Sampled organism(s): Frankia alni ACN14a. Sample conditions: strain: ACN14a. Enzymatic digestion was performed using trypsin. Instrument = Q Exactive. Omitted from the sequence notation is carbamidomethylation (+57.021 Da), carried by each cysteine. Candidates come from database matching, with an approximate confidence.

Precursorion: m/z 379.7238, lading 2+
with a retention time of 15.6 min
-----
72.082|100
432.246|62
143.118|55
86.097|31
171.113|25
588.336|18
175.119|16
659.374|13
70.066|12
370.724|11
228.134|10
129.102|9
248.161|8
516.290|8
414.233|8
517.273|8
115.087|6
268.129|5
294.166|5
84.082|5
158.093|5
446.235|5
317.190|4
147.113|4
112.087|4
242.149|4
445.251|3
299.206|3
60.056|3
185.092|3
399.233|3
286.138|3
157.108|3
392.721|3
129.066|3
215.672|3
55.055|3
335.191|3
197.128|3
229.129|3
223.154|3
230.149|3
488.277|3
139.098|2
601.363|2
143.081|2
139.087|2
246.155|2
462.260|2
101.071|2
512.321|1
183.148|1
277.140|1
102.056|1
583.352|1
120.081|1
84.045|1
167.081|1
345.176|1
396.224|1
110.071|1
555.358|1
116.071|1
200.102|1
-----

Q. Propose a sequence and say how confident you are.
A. VAGVPSTK
Chance of being right: 99%

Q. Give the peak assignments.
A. 70.066 [imm P]; 72.082 [imm V]; 84.082 [imm K-NH3]; 101.071 [int(AG-CO)]; 129.066 [int(AG)]; 129.102 [y1-H2O]; 143.118 [a2]; 147.113 [y1]; 167.081 [int(PS-H2O)]; 171.113 [b2]; 185.092 [int(PS)]; 197.128 [int(VP)]; 228.134 [b3]; 230.149 [y2-H2O]; 248.161 [y2]; 268.129 [int(PST-H2O)]; 286.138 [int(PST)]; 335.191 [y3]; 414.233 [y4-H2O]; 432.246 [y4]; 588.336 [y6]; 659.374 [y7]

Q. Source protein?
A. Imidazoleglycerol-phosphate dehydratase (hisB, Q0RFU8), residues 185 to 192.

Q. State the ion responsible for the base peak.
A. The ion at m/z 72.082 is imm V, corresponding to the immonium ion of valine.